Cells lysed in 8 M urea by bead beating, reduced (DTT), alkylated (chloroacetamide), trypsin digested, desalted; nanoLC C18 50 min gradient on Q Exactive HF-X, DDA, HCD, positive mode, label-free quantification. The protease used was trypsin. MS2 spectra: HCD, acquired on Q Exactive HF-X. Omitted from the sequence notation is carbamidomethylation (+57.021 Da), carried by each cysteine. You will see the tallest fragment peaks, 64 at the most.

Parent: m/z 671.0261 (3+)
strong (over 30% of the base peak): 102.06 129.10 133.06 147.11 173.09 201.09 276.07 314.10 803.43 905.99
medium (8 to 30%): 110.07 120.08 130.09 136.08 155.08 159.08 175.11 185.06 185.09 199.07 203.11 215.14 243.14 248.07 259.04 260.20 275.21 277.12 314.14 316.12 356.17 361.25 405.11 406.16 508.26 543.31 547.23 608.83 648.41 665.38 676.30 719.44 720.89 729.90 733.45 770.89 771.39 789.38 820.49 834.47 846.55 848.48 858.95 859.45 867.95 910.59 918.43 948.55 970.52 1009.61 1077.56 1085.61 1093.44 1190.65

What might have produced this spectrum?
  AEDAALHIINETEESIKK [near certain]

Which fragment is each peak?
Imm-E (102.06) | Imm-H (110.07) | y1-H2O (129.10) | y1-NH3 (130.09) | y1 (147.11) | a2 (173.09) | b2 (201.09) | y2 (275.21) | b3 (316.12) | y12++ (720.89) | y7 (834.47) | y15++ (848.48) | y16++ (905.99) | y17++ (970.52) | y9 (1077.56) | y10 (1190.65)
Looks chimeric with: DCEFEIMHQTASTVTLK/3 at m/z 670.66, with y2 (260.20) | b2 (276.07) | y3 (361.25) | b3 (405.11) | y6 (648.41) | y7 (719.44) | y8 (820.49) | y9 (948.55) | y10 (1085.61)